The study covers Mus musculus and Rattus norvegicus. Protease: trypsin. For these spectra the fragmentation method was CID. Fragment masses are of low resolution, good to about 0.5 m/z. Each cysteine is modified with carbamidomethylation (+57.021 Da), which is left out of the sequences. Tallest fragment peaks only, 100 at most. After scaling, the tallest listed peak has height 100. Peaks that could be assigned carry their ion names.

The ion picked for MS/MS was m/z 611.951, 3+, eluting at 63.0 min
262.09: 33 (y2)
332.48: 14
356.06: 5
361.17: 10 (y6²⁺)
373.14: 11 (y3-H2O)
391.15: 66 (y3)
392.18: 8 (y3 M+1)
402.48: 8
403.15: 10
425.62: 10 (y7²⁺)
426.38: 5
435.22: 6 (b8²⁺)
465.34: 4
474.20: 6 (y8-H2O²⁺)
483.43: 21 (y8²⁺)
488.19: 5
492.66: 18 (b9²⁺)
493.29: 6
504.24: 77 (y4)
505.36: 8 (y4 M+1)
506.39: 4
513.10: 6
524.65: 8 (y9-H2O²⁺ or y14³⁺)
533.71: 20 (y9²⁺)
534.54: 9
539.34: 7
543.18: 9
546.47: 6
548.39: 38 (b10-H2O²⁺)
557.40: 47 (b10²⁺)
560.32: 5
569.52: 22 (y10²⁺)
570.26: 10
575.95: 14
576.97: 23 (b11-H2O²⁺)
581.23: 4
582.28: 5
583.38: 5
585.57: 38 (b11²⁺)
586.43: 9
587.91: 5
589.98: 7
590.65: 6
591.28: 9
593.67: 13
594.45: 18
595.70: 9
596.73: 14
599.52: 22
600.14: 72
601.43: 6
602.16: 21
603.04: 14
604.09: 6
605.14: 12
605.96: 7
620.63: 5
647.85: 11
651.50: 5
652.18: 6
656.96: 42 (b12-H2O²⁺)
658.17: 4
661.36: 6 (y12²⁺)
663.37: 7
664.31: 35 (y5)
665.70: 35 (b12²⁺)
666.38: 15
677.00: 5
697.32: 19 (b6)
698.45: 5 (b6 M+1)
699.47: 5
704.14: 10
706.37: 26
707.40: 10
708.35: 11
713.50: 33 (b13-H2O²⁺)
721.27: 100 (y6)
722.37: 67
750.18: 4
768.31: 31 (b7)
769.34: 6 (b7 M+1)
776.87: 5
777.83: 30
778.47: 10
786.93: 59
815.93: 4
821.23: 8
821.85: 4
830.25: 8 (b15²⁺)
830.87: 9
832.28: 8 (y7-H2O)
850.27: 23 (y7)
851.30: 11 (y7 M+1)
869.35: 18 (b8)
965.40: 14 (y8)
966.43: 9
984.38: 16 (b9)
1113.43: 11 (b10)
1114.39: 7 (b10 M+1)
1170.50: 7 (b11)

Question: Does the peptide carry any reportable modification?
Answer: Nope.

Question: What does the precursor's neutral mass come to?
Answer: By the relation M = (m/z − 1.00728) × 3, M is 1832.831 Da.

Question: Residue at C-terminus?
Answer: R (arginine).

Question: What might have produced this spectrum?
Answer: FDLHLAATDEGCLESR
Probability correct: 99%

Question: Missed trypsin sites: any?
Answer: Zero.

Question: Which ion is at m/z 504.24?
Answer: m/z 504.24 is identified as y4, representing the last 4 residues (LESR), charge 1+.

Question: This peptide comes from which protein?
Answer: Keratin-like protein KRT222 (Krt222, Q8CCX5, Mus musculus), residues 250 to 265; the same sequence is also encoded elsewhere (other genes: 1).

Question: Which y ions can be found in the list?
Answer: y2, y3, y4, y5, y6, y7, y8, y9, y10 and y12.